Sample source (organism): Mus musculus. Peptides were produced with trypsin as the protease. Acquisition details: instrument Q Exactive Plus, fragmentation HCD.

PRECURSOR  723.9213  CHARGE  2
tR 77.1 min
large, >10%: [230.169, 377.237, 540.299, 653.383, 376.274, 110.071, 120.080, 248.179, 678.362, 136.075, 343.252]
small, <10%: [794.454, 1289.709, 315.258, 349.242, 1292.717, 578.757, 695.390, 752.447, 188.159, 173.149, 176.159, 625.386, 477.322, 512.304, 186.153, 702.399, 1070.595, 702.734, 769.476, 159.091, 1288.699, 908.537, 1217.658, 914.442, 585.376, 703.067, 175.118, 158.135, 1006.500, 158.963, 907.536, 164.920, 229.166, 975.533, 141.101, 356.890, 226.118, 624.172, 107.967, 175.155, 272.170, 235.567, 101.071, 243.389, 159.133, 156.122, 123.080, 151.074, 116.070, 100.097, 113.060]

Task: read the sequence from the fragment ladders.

The precursor at m/z 723.9213 with charge 2+ has a neutral mass of 1445.828 Da.

y ladder, read from the C-terminal end, beginning with water plus a proton (19.018):
y1 376.274: +357.256 = K(+229.16)
y2 477.322: +101.048 = T
y ion 695.390: +218.068 = a gap consistent with A + M(+15.99), or M + S
y ion 794.454: +99.064 = V
y ion 907.536: +113.082 = L/I
y ion 1070.595: +163.059 = Y
Mass difference, last y ion to MH+: 376.24 = F with the terminal +229.16

b series, read from the N-terminus, beginning at a proton (1.007):
b1 377.237: +376.230 = F with the terminal +229.16
b2 540.299: +163.062 = Y
b3 653.383: +113.084 = L/I
b4 752.447: +99.064 = V
End of the b ladder to MH+ - H2O: 676.38 = an unassigned stretch

What the steps support is [TMT6plex]-FYLV<gap 218.068>TK[TMT6plex]; they leave the rest open. Read L as L or I.

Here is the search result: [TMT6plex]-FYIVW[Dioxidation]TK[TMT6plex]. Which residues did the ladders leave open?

The gap of 218.068 is W[Dioxidation], calculated 218.069.
The whole peptide comes to 1445.832 Da, against 1445.828 measured.

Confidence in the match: 0.90
Assigned peaks:
  120.080 immonium F
  136.075 immonium Y
  159.091 immonium W
  230.169 cleaved tag
  349.242 a1
  376.274 y1
  377.237 b1
  477.322 y2
  512.304 a2
  540.299 b2
  625.386 a3
  653.383 b3
  678.362 y3-NH3
  695.390 y3
  752.447 b4
  794.454 y4
  907.536 y5
  1070.595 y6